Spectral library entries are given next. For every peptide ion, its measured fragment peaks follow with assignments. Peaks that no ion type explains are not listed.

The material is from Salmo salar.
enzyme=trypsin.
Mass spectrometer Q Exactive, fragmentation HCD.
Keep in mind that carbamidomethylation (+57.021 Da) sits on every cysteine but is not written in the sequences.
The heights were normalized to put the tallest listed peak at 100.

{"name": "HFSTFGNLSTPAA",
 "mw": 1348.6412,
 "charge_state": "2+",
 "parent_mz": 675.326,
 "data": [
  {"mz": 258.145, "intensity": 100, "ann": "y3"},
  {"mz": 110.071, "intensity": 26, "ann": "imm(H)"},
  {"mz": 285.134, "intensity": 16, "ann": "b2"},
  {"mz": 120.081, "intensity": 16, "ann": "imm(F)"},
  {"mz": 161.092, "intensity": 10, "ann": "y2"},
  {"mz": 791.346, "intensity": 9, "ann": "b7"},
  {"mz": 620.286, "intensity": 9, "ann": "b5"},
  {"mz": 257.139, "intensity": 9, "ann": "a2"},
  {"mz": 904.430, "intensity": 7, "ann": "b8"},
  {"mz": 677.297, "intensity": 5, "ann": "b6"},
  {"mz": 359.193, "intensity": 5, "ann": "y4"},
  {"mz": 240.134, "intensity": 4, "ann": "y3-H2O"},
  {"mz": 372.163, "intensity": 4, "ann": "b3"}
]}
How sure: 0.99